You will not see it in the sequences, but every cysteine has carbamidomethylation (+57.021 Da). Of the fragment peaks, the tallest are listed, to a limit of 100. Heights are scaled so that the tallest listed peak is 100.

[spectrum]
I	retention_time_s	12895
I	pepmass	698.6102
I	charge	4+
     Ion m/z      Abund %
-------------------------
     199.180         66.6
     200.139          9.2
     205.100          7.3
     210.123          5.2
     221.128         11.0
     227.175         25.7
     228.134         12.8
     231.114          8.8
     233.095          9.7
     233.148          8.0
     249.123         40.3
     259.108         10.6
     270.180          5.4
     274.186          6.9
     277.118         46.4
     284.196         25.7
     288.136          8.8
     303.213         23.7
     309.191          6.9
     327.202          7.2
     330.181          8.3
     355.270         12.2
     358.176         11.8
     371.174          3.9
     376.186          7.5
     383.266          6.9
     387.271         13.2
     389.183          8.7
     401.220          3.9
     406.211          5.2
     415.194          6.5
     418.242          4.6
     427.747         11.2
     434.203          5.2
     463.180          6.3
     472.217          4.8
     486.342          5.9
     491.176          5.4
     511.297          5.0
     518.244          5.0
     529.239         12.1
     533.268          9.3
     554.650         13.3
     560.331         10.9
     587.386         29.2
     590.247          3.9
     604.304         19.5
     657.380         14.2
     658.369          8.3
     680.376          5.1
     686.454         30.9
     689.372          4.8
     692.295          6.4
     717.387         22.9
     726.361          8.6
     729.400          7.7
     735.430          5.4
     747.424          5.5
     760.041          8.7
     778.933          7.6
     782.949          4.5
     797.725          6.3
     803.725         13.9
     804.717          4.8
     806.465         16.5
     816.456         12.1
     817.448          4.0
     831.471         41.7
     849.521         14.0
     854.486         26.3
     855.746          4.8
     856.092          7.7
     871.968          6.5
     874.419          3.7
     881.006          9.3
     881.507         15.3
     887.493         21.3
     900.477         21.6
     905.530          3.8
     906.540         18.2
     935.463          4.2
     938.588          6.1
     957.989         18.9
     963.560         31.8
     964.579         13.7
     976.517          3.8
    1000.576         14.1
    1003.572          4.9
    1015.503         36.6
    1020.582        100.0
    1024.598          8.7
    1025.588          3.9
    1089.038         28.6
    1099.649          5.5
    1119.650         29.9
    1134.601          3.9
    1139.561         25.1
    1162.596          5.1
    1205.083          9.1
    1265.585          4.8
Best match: IIGVMTFDDGGEVDDKVIAVLADDKR 99%
Elemental formula: C121H199N31O42S
Monoisotopic mass: 2790.4110 Da
Error: +0.3 ppm
Intensity explained: 37%
Bonds covered: 20 of 25
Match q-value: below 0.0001
Precursor neutral mass: 2790.412 Da
Residues the ladder does not order: G11-E12, D14-K16, K25-R26
Labelled peaks:
a2+	199.180
y19++	1015.503
y20++	1089.038
b2+	227.175
b3+	284.196
y21++	1139.561
y2+	303.213
y6+	717.387
y17++	900.477
y8+	887.493
y5+	604.304
y18++	957.989
y9+	1000.576
y22+++	803.725
a4+	355.270
y7+	816.456
y4+	533.268
y22++	1205.083
GVM internal	288.136
GVMT internal	389.183
y21+++	760.041
y20+++	726.361
y13++	729.400
y14++	778.933
b4+	383.266
y16++	871.968
y10+	1099.649
IGV internal	270.180
y24+++	855.746
y3+	418.242
IGVM internal	401.220

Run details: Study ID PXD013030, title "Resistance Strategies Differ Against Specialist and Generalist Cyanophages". Conditions of this sample: organism: Synechococcus; treatment: uninfected. For digestion, trypsin was used. Fragmentation: HCD; instrument: Q Exactive.